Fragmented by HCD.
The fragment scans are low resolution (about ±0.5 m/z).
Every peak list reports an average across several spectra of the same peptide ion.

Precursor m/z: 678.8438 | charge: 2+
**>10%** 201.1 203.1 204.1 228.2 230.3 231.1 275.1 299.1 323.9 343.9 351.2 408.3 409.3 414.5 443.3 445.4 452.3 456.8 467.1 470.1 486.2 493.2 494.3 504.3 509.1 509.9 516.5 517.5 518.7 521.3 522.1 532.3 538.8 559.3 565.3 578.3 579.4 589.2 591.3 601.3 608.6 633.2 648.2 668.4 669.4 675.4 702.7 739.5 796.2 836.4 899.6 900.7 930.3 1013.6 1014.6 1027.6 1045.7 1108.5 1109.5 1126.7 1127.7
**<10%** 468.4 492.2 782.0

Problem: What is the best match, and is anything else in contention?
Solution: MVINC[+57.0215]AFIGFGK
How sure: 99%
Alternatives: none

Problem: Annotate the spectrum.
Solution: 204.1 -> y2 | 351.2 -> y3 | 408.3 -> y4 | 521.3 -> y5 | 668.4 -> y6 | 739.5 -> y7 | 899.6 -> y8 | 1013.6 -> y9 | 1126.7 -> y10 | 231.1 -> b2 | 836.4 -> b7 | 504.3 -> y5-NH3 | 1109.5 -> y10-NH3 | 601.3 -> b5-NH3 | 203.1 -> a2 | 409.3 -> y4 isotope | 900.7 -> y8 isotope | 1014.6 -> y9 isotope | 1127.7 -> y10 isotope

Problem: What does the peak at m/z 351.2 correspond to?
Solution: m/z 351.2 = y3; the last 3 residues (FGK), charge 1+.